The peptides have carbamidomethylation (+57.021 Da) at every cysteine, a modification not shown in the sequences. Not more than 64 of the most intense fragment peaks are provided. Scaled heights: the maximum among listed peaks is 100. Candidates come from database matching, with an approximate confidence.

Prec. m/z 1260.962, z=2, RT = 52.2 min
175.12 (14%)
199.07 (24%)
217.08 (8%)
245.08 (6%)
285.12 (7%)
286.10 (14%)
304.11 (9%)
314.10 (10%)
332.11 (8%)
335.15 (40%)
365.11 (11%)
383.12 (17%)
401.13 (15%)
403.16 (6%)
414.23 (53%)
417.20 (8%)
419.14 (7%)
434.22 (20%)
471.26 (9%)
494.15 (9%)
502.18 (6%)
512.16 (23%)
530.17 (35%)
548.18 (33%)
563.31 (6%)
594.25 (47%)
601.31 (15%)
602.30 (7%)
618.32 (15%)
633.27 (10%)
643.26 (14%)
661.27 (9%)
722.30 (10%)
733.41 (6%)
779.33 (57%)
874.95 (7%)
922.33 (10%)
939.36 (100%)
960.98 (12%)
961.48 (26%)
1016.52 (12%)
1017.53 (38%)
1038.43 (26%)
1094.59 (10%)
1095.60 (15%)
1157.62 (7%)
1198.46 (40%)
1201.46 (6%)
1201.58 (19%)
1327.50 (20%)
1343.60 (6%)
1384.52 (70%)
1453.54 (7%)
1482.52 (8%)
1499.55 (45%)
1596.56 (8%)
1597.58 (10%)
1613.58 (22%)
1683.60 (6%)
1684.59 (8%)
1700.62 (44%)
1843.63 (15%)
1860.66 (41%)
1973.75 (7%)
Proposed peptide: EN(+0.98)SSEICSNN(+0.98)GECVCGQCVCR, probability 98%
Formula: C92H149N31O42S5
Share of listed intensity explained: 68%
From protein: Integrin beta-1 (ITGB1, P05556)
Protein positions: 519-539
Taxon: Homo sapiens
Order taken from the database: E1-N2
Explained peaks:
175.12 (14%) [y1]
199.07 (24%) [?]
217.08 (8%) [a2]
245.08 (6%) [b2]
285.12 (7%) [?]
286.10 (14%) [?]
304.11 (9%) [a3]
314.10 (10%) [b3-H2O]
332.11 (8%) [b3]
335.15 (40%) [y2]
365.11 (11%) [?]
383.12 (17%) [?]
401.13 (15%) [b4-H2O]
403.16 (6%) [internal EIC]
414.23 (53%) [?]
417.20 (8%) [internal SSEI]
419.14 (7%) [b4]
434.22 (20%) [y3]
471.26 (9%) [?]
494.15 (9%) [?]
502.18 (6%) [?]
512.16 (23%) [?]
530.17 (35%) [b5-H2O]
548.18 (33%) [b5]
563.31 (6%) [?]
594.25 (47%) [y4]
601.31 (15%) [?]
602.30 (7%) [?]
618.32 (15%) [?]
633.27 (10%) [a6]
643.26 (14%) [b6-H2O]
661.27 (9%) [b6]
722.30 (10%) [y5]
733.41 (6%) [?]
779.33 (57%) [y6]
874.95 (7%) [?]
922.33 (10%) [y7-NH3]
939.36 (100%) [y7]
960.98 (12%) [?]
961.48 (26%) [?]
1016.52 (12%) [?]
1017.53 (38%) [?]
1038.43 (26%) [y8]
1094.59 (10%) [?]
1095.60 (15%) [?]
1157.62 (7%) [?]
1198.46 (40%) [y9]
1201.46 (6%) [?]
1201.58 (19%) [?]
1327.50 (20%) [y10]
1343.60 (6%) [?]
1384.52 (70%) [y11]
1453.54 (7%) [?]
1482.52 (8%) [y12-NH3]
1499.55 (45%) [y12]
1596.56 (8%) [y13-NH3]
1597.58 (10%) [?]
1613.58 (22%) [y13]
1683.60 (6%) [y14-NH3]
1684.59 (8%) [y14-NH3 M+1]
1700.62 (44%) [y14]
1843.63 (15%) [y15-NH3]
1860.66 (41%) [y15]
1973.75 (7%) [y16]

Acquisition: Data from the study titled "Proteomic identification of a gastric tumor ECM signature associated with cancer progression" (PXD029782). Sample from Homo sapiens. Tissue fragments decellularized (hypotonic buffer, 0.1% SDS, DNase); ECM homogenized in urea, reduced with DTT, alkylated with iodoacetamide, digested with PNGaseF and trypsin/Lys-C; label-free nanoLC-MS/MS on Ultimate 3000 with Q Exactive. Enzyme used for proteolysis: trypsin. Which instrument and fragmentation? Q Exactive and HCD.